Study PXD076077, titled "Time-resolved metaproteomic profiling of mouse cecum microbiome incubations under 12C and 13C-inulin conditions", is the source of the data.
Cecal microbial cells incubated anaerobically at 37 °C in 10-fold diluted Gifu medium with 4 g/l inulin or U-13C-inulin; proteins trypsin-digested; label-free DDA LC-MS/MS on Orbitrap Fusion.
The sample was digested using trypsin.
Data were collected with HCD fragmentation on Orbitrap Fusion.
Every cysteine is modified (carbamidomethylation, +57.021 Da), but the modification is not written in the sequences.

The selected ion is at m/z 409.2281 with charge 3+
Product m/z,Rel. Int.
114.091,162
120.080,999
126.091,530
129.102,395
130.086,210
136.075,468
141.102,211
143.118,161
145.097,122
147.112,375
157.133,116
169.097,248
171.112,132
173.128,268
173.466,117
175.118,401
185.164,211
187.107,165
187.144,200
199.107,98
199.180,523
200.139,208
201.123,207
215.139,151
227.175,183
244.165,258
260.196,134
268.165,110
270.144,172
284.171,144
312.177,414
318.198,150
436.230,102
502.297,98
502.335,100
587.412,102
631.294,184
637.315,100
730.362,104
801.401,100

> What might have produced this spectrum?
IITPAVFGDHR
Reliability: 0.99
Runners-up: none found

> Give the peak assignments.
120.08 -> imm. F, 175.12 -> y1, 199.18 -> a2, 227.18 -> b2, 268.17 -> PAV internal, 270.14 -> TPA internal, 312.18 -> y2, 631.29 -> y5, 730.36 -> y6, 801.40 -> y7